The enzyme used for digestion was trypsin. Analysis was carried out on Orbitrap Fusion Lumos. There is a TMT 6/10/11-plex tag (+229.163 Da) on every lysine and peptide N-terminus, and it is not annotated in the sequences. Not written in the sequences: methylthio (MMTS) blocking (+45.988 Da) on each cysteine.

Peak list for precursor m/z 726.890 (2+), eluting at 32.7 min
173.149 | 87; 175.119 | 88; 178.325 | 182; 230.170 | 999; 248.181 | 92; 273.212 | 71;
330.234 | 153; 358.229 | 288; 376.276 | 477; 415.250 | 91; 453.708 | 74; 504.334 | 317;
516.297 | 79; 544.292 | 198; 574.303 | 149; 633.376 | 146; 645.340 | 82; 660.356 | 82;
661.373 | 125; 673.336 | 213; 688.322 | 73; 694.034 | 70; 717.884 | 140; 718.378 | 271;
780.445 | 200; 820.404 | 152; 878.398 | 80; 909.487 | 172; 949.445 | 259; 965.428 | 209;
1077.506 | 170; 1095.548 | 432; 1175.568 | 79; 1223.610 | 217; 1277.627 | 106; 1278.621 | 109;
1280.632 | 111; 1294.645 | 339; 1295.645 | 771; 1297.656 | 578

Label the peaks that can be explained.
* 376.276 = y1
* 504.334 = y2
* 633.376 = y3
* 780.445 = y4
* 909.487 = y5
* 1095.548 = y7
* 358.229 = b1
* 415.250 = b2
* 544.292 = b3
* 673.336 = b4
* 820.404 = b5
* 949.445 = b6
* 1077.506 = b7
* 330.234 = a1
* 516.297 = a3
* 645.340 = a4
* 717.884 = precursor-H2O^2+
* 718.378 = precursor-NH3^2+
* 230.170 = cleaved tag

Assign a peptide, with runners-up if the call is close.
1. QGEEFEQK (almost certain)